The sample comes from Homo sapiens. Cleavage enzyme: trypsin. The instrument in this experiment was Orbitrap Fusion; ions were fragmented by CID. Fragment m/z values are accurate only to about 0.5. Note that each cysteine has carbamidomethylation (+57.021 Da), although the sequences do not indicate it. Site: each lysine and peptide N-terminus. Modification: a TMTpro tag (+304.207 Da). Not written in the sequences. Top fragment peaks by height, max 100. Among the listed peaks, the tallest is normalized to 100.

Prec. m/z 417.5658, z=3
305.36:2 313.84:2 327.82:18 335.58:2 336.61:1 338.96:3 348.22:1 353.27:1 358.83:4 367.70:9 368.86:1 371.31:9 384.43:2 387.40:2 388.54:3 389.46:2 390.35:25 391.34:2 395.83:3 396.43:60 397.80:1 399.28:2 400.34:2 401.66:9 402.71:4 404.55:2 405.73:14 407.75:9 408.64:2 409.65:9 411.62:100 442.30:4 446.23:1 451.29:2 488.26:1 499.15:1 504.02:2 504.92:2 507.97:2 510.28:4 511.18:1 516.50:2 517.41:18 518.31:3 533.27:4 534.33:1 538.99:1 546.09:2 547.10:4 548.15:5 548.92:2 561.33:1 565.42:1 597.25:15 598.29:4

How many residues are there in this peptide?
Its length is 8 residues.

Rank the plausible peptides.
{"IVHSSM(ox)TR": "fairly confident"}

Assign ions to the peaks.
327.82 is b3^2+ | 367.70 is y6^2+ | 371.31 is b4^2+ | 390.35 is a1 | 405.73 is b5-H2O^2+ | 411.62 is precursor-H2O^3+ | 510.28 is y4 | 511.18 is y4 M+1 | 517.41 is b2 | 518.31 is b2 M+1 | 597.25 is y5 | 598.29 is y5 M+1

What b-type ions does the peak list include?
b2, b3 and b4.

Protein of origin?
Serine/threonine-protein phosphatase PGAM5, mitochondrial (PGAM5, Q96HS1), residues 145 to 152.

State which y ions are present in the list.
y4, y5 and y6.